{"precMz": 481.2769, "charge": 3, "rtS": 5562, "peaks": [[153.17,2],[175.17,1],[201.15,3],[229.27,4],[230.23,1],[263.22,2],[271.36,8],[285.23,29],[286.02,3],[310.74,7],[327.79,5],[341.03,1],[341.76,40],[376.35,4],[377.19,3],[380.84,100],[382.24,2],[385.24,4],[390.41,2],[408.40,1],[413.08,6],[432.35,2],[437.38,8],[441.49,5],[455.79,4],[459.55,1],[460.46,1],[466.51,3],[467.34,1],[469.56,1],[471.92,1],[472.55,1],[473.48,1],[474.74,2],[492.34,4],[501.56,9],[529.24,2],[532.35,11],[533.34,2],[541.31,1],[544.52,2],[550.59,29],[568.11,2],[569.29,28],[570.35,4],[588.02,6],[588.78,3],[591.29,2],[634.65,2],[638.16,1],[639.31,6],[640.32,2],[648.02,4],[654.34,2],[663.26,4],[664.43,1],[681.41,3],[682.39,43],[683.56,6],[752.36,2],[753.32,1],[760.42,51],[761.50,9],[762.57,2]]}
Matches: {"[+229.1629]-TTHLPMFPIR": "99%"}
Bond coverage: 6 of 9
Source protein: Actin-related protein 3 (PAPYR_697, A0ABQ8UU89)
Protein positions: 67-76
Neutral mass: 1440.809 Da
Order not shown by the fragments: T1-T2, P8-R10
Assignments: 385.24 [y3 +PIR] | 532.35 [y4 +F] | 663.26 [y5 +M] | 760.42 [y6 +P] | 380.84 [y6^2] | 437.38 [y7^2 +L] | 432.35 [b2 +[+229.1629]-TT] | 569.29 [b3 +H] | 285.23 [b3^2] | 682.39 [b4 +L] | 341.76 [b4^2] | 390.41 [b5^2 +P] | 455.79 [b6^2 +M] | 529.24 [b7^2 +F] | 533.34 [y4+i] | 570.35 [b3+i] | 683.56 [b4+i] | 761.50 [y6+i]

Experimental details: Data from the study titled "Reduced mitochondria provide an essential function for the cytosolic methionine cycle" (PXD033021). Sample origin: Paratrimastix pyriformis. Recorded for this sample: material: cells; tmt channels: differential centrifugation subcellular fractions (LOPIT). Proteins were digested with trypsin. Spectra from Orbitrap Fusion, fragmentation method CID. Fragment masses are of low resolution, good to about 0.5 m/z.